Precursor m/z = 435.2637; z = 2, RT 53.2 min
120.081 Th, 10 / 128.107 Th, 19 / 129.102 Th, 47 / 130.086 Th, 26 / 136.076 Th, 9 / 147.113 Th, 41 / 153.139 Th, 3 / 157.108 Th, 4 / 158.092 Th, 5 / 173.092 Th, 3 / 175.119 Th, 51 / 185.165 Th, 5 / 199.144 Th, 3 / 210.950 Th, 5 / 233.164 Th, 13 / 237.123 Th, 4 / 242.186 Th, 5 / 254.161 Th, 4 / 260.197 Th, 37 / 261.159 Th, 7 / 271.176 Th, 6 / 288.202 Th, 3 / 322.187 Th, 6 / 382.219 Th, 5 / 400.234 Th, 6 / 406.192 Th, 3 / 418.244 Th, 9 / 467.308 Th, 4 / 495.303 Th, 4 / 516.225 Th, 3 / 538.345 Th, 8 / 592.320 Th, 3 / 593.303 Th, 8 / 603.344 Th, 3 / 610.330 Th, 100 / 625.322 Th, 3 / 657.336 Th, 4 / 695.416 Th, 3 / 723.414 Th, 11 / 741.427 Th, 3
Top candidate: RPQIDLK
P(correct): 98%
Modifications: none | Chemical formula: C38H68N12O11 | Error: -0.2 ppm | Explained intensity: 60% | Observed mass: 868.513 Da | Residues the ladder does not order: R1-P2
Peak assignments:
mz,ion
129.10,y1-H2O
130.09,y1-NH3
147.11,y1
242.19,y2-H2O
254.16,b2
260.20,y2
382.22,b3
467.31,a4
495.30,b4
592.32,b5-H2O
593.30,b5-NH3
610.33,b5
695.42,a6
723.41,b6

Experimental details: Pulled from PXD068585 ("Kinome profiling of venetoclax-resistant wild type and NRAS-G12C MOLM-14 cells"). Sample source (organism): Homo sapiens. Conditions of this sample: strain: MOLM-14; material: cells; genotype: NRAS G12C; extract: multiplexed kinase inhibitor bead enrichment. The enzyme used for digestion was trypsin. The mass spectrometer used was Q Exactive HF, with HCD as the fragmentation method.